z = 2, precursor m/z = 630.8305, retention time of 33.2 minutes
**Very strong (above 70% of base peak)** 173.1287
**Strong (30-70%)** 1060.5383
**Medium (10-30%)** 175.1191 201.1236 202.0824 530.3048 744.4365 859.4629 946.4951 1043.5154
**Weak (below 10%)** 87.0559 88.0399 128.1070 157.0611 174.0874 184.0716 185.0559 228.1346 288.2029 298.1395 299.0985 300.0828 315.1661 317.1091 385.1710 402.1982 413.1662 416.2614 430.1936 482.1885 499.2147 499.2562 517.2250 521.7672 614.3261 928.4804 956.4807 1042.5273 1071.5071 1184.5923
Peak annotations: y(1) at 175.1191 | y(2) at 288.2029 | y(3) at 416.2614 | y(4) at 530.3048 | y(6) at 744.4365 | y(7) at 859.4629 | y(8) at 946.4951 | y(9) at 1060.5383 | b(2) at 201.1236 | b(3) at 315.1661 | b(4) at 402.1982 | b(5) at 517.2250 | y(5)-NH3 at 614.3261 | y(8)-H2O at 928.4804 | y(9)-H2O at 1042.5273 | y(9)-NH3 at 1043.5154 | y(9)-H2O++ at 521.7672 | b(3)-NH3 at 298.1395 | b(4)-NH3 at 385.1710 | b(5)-H2O at 499.2147 | a(2) at 173.1287 | int(NS-CO) at 174.0874 | int(NS-H2O) at 184.0716 | int(NS) at 202.0824 | int(IN) at 228.1346 | int(NSD-H2O) at 299.0985 | int(NSD) at 317.1091 | int(INSD) at 430.1936 | immonium N at 87.0559 | immonium D at 88.0399
Proposed peptides:
  SINSDITNQIR (near certain)
Mods: none
Monoisotopic mass: 1259.6470 Da
Mass error: -0.4 ppm
Matched intensity: 95%
Backbone bonds with an ion: 8 of 10
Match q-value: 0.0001
Protein: Carboxysome assembly protein CcmM (ccmM, P72758)
Observed mass: 1259.646 Da

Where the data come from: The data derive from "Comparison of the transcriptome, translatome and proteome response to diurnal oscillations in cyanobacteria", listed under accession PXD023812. The origin of the sample is Synechocystis sp. PCC 6803 substr. GT-I. Sample conditions: strain: PCC 6803 substrain GT-I; material: cells; medium: BG-11; setting: turbidostat photobioreactor, artificial day-night light regime, 7% CO2. The protease used was trypsin. Tandem mass spectra were obtained on Q Exactive HF by means of HCD fragmentation.